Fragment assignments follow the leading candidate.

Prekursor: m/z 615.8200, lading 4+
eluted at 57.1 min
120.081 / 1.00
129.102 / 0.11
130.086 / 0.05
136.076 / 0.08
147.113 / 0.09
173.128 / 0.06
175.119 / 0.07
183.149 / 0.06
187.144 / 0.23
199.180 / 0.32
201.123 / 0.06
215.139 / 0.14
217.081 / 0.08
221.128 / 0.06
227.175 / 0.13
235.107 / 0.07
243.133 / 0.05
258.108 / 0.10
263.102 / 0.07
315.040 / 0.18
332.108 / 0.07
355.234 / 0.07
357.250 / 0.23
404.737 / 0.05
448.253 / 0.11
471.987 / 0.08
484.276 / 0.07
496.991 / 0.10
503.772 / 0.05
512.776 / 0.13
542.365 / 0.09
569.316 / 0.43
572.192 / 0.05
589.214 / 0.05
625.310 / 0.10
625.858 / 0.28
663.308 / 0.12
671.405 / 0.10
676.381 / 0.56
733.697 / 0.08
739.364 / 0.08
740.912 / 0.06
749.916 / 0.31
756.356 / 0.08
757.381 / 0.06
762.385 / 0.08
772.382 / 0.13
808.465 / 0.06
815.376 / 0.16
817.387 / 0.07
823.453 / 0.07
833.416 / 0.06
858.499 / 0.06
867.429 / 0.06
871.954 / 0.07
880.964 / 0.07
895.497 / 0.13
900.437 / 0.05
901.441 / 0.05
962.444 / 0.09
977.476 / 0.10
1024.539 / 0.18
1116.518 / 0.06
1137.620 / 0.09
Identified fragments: 120.081 (F immonium), 676.381 (y12^2+), 569.316 (y10^2+), 199.180 (a2), 749.916 (y13^2+), 625.858 (y11^2+), 187.144 (internal-TL-CO), 357.250 (y3), 1024.539 (y9), 815.376 (b7), 215.139 (internal-TL), 227.175 (b2), 895.497 (y8), 512.776 (y9^2+), 129.102 (y1-H2O), 448.253 (y8^2+), 258.108 (internal-QE), 671.405 (y6), 542.365 (y5), 1137.620 (y10), 962.444 (b8), 147.113 (y1), 217.081 (internal-ES), 823.453 (y14^2+), 235.107 (internal-DF-CO), 880.964 (y15^2+), 263.102 (internal-DF), 355.234 (b3), 332.108 (internal-SED), 871.954 (y15-H2O^2+), 484.276 (b4), 740.912 (y13-H2O^2+), 808.465 (y7), 243.133 (internal-IE), 404.737 (y7^2+), 503.772 (y9-H2O^2+), 130.086 (y1-NH3)
Best hit: ILQESEDFFTLIESHEGKPLK
Assignment confidence: 99%
Modifications: none | Elemental formula: C112H174N26O36 | Theoretical neutral mass: 2459.2584 Da | Matched intensity: 74% | Species: Homo sapiens

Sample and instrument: Organism(s): Homo sapiens. Fragmentation = HCD.